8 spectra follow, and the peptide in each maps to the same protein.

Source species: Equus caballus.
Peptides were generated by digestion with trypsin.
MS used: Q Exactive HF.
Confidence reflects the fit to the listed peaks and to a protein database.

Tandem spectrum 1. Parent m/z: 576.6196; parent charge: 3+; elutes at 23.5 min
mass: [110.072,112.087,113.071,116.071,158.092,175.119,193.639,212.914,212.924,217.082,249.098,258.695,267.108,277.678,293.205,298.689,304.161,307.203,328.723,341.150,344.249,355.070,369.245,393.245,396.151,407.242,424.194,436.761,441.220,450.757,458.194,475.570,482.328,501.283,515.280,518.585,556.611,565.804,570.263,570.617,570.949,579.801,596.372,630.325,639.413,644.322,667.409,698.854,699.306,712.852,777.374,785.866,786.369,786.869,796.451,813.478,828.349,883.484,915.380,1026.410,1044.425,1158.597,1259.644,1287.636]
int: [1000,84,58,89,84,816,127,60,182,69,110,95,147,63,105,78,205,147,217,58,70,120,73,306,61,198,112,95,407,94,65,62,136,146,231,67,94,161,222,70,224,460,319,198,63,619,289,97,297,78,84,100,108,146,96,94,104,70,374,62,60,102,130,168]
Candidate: [+229.1629]-RLNAESEEEHER (prob. 99%)
What each peak is: imm. H = 110.07 | imm. R-NH3 = 112.09 | y1-NH3 = 158.09 | y1 = 175.12 | b1^2+ = 193.64 | int ES = 217.08 | int EH-H2O = 249.10 | int EH = 267.11 | b3-NH3^2+ = 298.69 | y2 = 304.16 | b3^2+ = 307.20 | y5-H2O^2+ = 341.15 | int EEH = 396.15 | b5^2+ = 407.24 | y3-NH3 = 424.19 | y3 = 441.22 | b6^2+ = 450.76 | y7^2+ = 458.19 | b2-NH3 = 482.33 | b7^2+ = 515.28 | y4 = 570.26 | prec-H2O^3+ = 570.62 | prec-NH3^3+ = 570.95 | b8^2+ = 579.80 | b3-NH3 = 596.37 | b9^2+ = 644.32 | b4-NH3 = 667.41 | y5 = 699.31 | b10^2+ = 712.85 | b11^2+ = 777.37 | b5-NH3 = 796.45 | b5 = 813.48 | y6 = 828.35 | b6-NH3 = 883.48 | y7 = 915.38 | y8-H2O = 1026.41 | y8 = 1044.43 | b8 = 1158.60 | a9 = 1259.64 | b9 = 1287.64

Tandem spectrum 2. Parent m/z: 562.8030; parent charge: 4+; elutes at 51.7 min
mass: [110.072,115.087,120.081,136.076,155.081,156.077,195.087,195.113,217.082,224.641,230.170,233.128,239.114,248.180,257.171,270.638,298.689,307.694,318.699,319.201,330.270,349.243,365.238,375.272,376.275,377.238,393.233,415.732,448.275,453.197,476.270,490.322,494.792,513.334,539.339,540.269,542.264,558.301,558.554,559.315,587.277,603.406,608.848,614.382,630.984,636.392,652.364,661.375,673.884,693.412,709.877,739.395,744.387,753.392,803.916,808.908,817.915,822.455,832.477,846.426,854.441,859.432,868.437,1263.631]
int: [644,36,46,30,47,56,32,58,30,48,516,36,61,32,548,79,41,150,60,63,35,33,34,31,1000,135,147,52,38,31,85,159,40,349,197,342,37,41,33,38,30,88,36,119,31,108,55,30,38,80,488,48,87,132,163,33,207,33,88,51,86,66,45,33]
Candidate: [+229.1629]-FIINDREVSDSETHK[+229.1629] (prob. 99%)
What each peak is: imm. H = 110.07 | imm. F = 120.08 | int SE = 217.08 | tag ion = 230.17 | int TH = 239.11 | y2^2+ = 257.17 | y3-H2O^2+ = 298.69 | y3^2+ = 307.69 | a1 = 349.24 | y1 = 376.28 | b1 = 377.24 | y5^2+ = 415.73 | b2 = 490.32 | b6^2+ = 494.79 | y2 = 513.33 | prec-H2O^4+ = 558.30 | prec-H2O^4+ iso1 = 558.55 | b7^2+ = 559.32 | b3 = 603.41 | b8^2+ = 608.85 | y3 = 614.38 | b9^2+ = 652.36 | b10^2+ = 709.88 | b11-H2O^2+ = 744.39 | b11^2+ = 753.39 | b12-H2O^2+ = 808.91 | b12^2+ = 817.92 | b5 = 832.48 | b13-H2O^2+ = 859.43 | b13^2+ = 868.44

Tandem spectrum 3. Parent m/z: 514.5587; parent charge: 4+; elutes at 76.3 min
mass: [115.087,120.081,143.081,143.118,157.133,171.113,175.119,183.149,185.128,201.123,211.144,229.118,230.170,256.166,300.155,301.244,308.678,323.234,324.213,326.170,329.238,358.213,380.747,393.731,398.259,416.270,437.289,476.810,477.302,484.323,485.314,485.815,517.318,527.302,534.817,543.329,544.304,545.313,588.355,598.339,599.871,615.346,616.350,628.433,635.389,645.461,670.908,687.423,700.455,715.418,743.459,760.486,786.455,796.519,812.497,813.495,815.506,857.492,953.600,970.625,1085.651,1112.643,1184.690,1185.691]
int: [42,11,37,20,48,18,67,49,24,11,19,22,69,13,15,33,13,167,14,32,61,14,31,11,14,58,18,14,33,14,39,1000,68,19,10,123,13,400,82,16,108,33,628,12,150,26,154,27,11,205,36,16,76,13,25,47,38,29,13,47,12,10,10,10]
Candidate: [+229.1629]-VSEAVAALDPIDLK[+229.1629]R (prob. 99%)
What each peak is: int AA-CO = 115.09 | int AA = 143.08 | int AV-CO = 143.12 | int AL-CO = 157.13 | int AV = 171.11 | y1 = 175.12 | int PI-CO = 183.15 | int AL = 185.13 | int LD-CO = 201.12 | int PI = 211.14 | int LD = 229.12 | tag ion = 230.17 | int AAL = 256.17 | int EAV = 300.16 | a1 = 301.24 | y3^2+ = 323.23 | y6^3+ = 324.21 | int LDP = 326.17 | b1 = 329.24 | y4^2+ = 380.75 | b2-H2O = 398.26 | b2 = 416.27 | y5^2+ = 437.29 | y6-H2O^2+ = 476.81 | y6-NH3^2+ = 477.30 | y6^2+ = 485.82 | a3 = 517.32 | b3-H2O = 527.30 | y7-NH3^2+ = 534.82 | y7^2+ = 543.33 | b3 = 545.31 | a4 = 588.36 | b4-H2O = 598.34 | y8^2+ = 599.87 | b4 = 616.35 | y3-NH3 = 628.43 | y9^2+ = 635.39 | y3 = 645.46 | y10^2+ = 670.91 | a5 = 687.42 | b5 = 715.42 | y4-NH3 = 743.46 | y4 = 760.49 | b6 = 786.46 | b7 = 857.49 | y6-NH3 = 953.60 | y6 = 970.63 | y7 = 1085.65

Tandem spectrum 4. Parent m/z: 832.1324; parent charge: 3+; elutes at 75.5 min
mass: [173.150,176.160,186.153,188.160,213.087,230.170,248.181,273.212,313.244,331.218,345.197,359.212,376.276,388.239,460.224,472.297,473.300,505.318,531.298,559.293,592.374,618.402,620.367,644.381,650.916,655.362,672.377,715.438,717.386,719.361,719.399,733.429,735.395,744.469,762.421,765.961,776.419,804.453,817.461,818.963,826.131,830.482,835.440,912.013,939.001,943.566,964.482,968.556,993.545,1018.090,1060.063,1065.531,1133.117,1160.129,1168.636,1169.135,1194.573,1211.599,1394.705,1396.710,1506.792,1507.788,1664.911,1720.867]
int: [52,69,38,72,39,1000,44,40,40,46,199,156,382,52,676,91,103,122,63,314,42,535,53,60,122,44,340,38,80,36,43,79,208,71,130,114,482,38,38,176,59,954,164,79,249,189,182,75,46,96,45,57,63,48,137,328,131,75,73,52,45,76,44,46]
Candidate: [+229.1629]-DDVLYETEK[+229.1629]LPDLEK[+229.1629] (prob. 99%)
What each peak is: int PD = 213.09 | tag ion = 230.17 | b1 = 345.20 | y1 = 376.28 | b2 = 460.22 | y2 = 505.32 | a3 = 531.30 | b3 = 559.29 | y3 = 618.40 | a4 = 644.38 | y7^2+ = 650.92 | b4 = 672.38 | y8^2+ = 715.44 | y4 = 733.43 | y9^2+ = 765.96 | b9^2+ = 776.42 | prec-H2O^3+ = 826.13 | y5 = 830.48 | b5 = 835.44 | y11^2+ = 912.01 | b12^2+ = 939.00 | y6 = 943.57 | b6 = 964.48 | y12^2+ = 968.56 | y13^2+ = 1018.09 | b14^2+ = 1060.06 | b7 = 1065.53 | b8 = 1194.57 | b10 = 1664.91

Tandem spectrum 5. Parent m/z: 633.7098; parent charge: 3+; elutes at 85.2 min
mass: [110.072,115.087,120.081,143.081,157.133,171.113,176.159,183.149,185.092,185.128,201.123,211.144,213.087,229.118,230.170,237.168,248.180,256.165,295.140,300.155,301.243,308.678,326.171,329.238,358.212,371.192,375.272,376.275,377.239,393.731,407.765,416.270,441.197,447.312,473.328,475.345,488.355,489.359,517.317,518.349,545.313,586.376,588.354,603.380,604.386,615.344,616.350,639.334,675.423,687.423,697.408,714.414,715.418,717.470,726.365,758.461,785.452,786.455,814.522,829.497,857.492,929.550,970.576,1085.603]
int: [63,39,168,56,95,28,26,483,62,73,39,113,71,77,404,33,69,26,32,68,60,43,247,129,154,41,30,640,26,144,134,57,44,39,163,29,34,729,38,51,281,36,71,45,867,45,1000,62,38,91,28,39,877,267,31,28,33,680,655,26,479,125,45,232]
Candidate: [+229.1629]-VSEAVAALDPIDLK[+229.1629] (prob. 99%)
What each peak is: int AA-CO = 115.09 | int AA = 143.08 | int AL-CO = 157.13 | int AV = 171.11 | int PI-CO = 183.15 | int DP-CO = 185.09 | int AL = 185.13 | int LD-CO = 201.12 | int PI = 211.14 | int DP = 213.09 | int LD = 229.12 | tag ion = 230.17 | int AAL = 256.17 | int EAV = 300.16 | a1 = 301.24 | int LDP = 326.17 | b1 = 329.24 | int EAVA = 371.19 | y1 = 376.28 | y5^2+ = 407.77 | b2 = 416.27 | int DPID = 441.20 | y2 = 489.36 | a3 = 517.32 | b3 = 545.31 | y3-H2O = 586.38 | a4 = 588.35 | y3 = 604.39 | b4 = 616.35 | a5 = 687.42 | b5-H2O = 697.41 | b5 = 715.42 | y4 = 717.47 | a6 = 758.46 | b6 = 786.46 | y5 = 814.52 | a7 = 829.50 | b7 = 857.49 | y6 = 929.55 | b8 = 970.58 | b9 = 1085.60

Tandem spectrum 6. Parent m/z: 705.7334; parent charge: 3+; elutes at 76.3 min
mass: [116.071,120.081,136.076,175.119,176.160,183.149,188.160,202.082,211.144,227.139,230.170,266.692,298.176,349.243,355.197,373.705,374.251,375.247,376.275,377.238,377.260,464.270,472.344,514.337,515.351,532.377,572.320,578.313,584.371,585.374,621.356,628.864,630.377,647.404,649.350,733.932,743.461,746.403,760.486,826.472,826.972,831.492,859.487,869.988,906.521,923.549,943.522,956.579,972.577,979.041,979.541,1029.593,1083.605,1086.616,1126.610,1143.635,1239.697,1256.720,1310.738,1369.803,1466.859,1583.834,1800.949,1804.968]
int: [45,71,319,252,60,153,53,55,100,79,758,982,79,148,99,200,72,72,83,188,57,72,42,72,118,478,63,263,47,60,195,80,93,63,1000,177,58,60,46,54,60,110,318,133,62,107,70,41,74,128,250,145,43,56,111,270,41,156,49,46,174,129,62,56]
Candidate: [+229.1629]-FSGGAPILGYYIDK[+229.1629]R (prob. 99%)
What each peak is: imm. F = 120.08 | imm. Y = 136.08 | y1 = 175.12 | int PI-CO = 183.15 | int SGG = 202.08 | int PI = 211.14 | tag ion = 230.17 | y2^2+ = 266.69 | a1 = 349.24 | b1 = 377.24 | b2 = 464.27 | y2-NH3 = 515.35 | y2 = 532.38 | y7^2+ = 572.32 | b4 = 578.31 | a5 = 621.36 | y8^2+ = 628.86 | y3-NH3 = 630.38 | y3 = 647.40 | b5 = 649.35 | y10^2+ = 733.93 | y4-NH3 = 743.46 | b6 = 746.40 | y4 = 760.49 | y13^2+ = 826.47 | y13^2+ iso1 = 826.97 | a7 = 831.49 | b7 = 859.49 | y14^2+ = 869.99 | y5-NH3 = 906.52 | y5 = 923.55 | b8 = 972.58 | b9 = 1029.59 | y6 = 1086.62 | y7-NH3 = 1126.61 | y7 = 1143.64 | y8-NH3 = 1239.70 | y8 = 1256.72 | y9 = 1369.80 | y10 = 1466.86 | b13 = 1583.83

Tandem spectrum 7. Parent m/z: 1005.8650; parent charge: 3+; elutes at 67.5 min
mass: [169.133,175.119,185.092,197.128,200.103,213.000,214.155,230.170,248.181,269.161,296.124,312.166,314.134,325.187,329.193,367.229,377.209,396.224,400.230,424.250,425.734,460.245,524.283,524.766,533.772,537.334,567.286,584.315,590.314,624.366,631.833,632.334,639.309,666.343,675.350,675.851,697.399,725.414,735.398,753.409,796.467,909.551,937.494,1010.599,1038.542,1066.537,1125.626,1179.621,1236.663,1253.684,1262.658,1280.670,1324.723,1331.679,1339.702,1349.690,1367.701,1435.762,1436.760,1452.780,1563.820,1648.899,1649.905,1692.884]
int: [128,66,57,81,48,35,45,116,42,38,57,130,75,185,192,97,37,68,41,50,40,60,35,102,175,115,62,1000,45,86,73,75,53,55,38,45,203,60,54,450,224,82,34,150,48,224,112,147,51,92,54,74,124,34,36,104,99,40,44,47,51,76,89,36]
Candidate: [+229.1629]-HGLSEPSEITSPVQAQDTIVIPSAPGR (prob. 99%)
What each peak is: int PV-CO = 169.13 | y1 = 175.12 | int PS = 185.09 | int PV = 197.13 | int QA = 200.10 | tag ion = 230.17 | int SEP-H2O = 296.12 | y3-NH3 = 312.17 | int SEP = 314.13 | int PVQ = 325.19 | y3 = 329.19 | b1 = 367.23 | b5^2+ = 377.21 | int PVQA = 396.22 | y4 = 400.23 | b2 = 424.25 | b6^2+ = 425.73 | b7-H2O^2+ = 460.25 | int PVQAQ = 524.28 | b8-H2O^2+ = 524.77 | b8^2+ = 533.77 | b3 = 537.33 | y6-NH3 = 567.29 | y6 = 584.32 | b9^2+ = 590.31 | b4 = 624.37 | b10-H2O^2+ = 631.83 | b10-H2O^2+ iso1 = 632.33 | int PVQAQD = 639.31 | b11-H2O^2+ = 675.35 | b11-H2O^2+ iso1 = 675.85 | y7 = 697.40 | a5 = 725.41 | b5-H2O = 735.40 | b5 = 753.41 | y8 = 796.47 | y9 = 909.55 | b7 = 937.49 | y10 = 1010.60 | a8 = 1038.54 | b8 = 1066.54 | y11 = 1125.63 | b9 = 1179.62 | y12-NH3 = 1236.66 | y12 = 1253.68 | b10-H2O = 1262.66 | b10 = 1280.67 | y13 = 1324.72 | a11 = 1339.70 | b11-H2O = 1349.69 | b11 = 1367.70 | y14-NH3 = 1435.76 | y14-NH3 iso1 = 1436.76 | y14 = 1452.78 | b13 = 1563.82 | y16 = 1648.90 | y16 iso1 = 1649.91

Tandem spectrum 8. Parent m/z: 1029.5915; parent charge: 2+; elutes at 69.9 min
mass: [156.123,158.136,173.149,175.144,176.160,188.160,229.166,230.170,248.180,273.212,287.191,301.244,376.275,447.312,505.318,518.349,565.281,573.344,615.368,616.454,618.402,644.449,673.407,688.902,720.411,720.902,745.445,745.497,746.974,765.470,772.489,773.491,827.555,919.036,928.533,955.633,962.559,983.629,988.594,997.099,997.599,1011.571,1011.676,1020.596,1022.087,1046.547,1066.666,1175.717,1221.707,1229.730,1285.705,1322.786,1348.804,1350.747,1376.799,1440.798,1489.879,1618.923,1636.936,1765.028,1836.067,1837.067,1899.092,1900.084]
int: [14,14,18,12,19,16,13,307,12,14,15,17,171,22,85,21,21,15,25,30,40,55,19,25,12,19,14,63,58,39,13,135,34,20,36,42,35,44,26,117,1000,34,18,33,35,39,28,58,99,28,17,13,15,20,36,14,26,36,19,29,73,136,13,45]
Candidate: [+229.1629]-GK[+229.1629]EPLM[+15.9949]YFIEK[+229.1629] (prob. 99%)
What each peak is: tag ion = 230.17 | b1 = 287.19 | y1 = 376.28 | y2 = 505.32 | a2 = 616.45 | y3 = 618.40 | b2 = 644.45 | b8^2+ = 720.90 | a3 = 745.50 | y4 = 765.47 | b3 = 773.49 | y5 = 928.53 | a5 = 955.63 | b5 = 983.63 | prec-CH4SO^2+ = 997.60 | y6-CH4SO = 1011.57 | prec-H2O^2+ = 1020.60 | b6-CH4SO = 1066.67 | y8-CH4SO = 1221.71 | b7-CH4SO = 1229.73 | y8 = 1285.71 | y9-CH4SO = 1350.75 | b8-CH4SO = 1376.80 | b8 = 1440.80 | b9-CH4SO = 1489.88 | b10-CH4SO = 1618.92

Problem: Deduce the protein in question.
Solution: Myomesin 2 (MYOM2, F7AS17).

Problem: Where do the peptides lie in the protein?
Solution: RLNAESEEEHER (74-85), VSEAVAALDPIDLK (471-484), VSEAVAALDPIDLKR (471-485), GKEPLMYFIEK (538-548), HGLSEPSEITSPVQAQDTIVIPSAPGR (591-617), FSGGAPILGYYIDKR (736-750), FIINDREVSDSETHK (1049-1063), DDVLYETEKLPDLEK (1166-1180).

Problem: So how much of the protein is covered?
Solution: Coverage = 110/1488 residues = 7%.